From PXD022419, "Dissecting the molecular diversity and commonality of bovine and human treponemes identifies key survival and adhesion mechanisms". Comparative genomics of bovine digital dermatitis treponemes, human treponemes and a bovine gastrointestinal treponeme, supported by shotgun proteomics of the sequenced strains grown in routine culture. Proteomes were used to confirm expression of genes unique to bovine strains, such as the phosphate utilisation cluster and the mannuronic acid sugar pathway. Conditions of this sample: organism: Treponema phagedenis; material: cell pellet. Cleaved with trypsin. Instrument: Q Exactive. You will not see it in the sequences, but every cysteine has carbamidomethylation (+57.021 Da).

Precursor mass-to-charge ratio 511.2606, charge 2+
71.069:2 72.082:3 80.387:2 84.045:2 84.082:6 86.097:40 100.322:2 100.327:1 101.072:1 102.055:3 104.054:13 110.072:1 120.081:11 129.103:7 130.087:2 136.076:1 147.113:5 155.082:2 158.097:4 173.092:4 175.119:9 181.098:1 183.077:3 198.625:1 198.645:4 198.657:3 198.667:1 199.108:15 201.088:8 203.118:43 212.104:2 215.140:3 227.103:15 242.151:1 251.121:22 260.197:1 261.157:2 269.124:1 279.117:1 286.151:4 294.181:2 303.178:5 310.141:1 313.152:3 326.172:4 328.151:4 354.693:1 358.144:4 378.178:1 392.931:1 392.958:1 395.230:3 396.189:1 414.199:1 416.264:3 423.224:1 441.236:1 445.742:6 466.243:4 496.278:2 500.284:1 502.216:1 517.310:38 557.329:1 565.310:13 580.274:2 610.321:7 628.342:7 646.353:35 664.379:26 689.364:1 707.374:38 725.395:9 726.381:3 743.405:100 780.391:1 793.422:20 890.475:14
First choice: MPEVVYQR
Certainty: very strong, 99%
Modified residues: none
Molecular formula: C45H72N12O13S
Precursor error: +0.4 ppm
Interpreted peaks: V immonium (72.082) | E-H2O immonium (84.045) | Q immonium (101.072) | E immonium (102.055) | M immonium (104.054) | Y immonium (136.076) | y1 (175.119) | y2-NH3 (286.151) | y2 (303.178) | b3 (358.144) | y7++ (445.742) | y3 (466.243) | y4 (565.310) | y5 (664.379) | y6 (793.422) | y7 (890.475)
Looks chimeric with: EALPNTTFK (2+, m/z 510.77): y1 (147.113) | b2 (201.088) | y2 (294.181) | y3 (395.230) | y4 (496.278) | y5 (610.321) | y6 (707.374)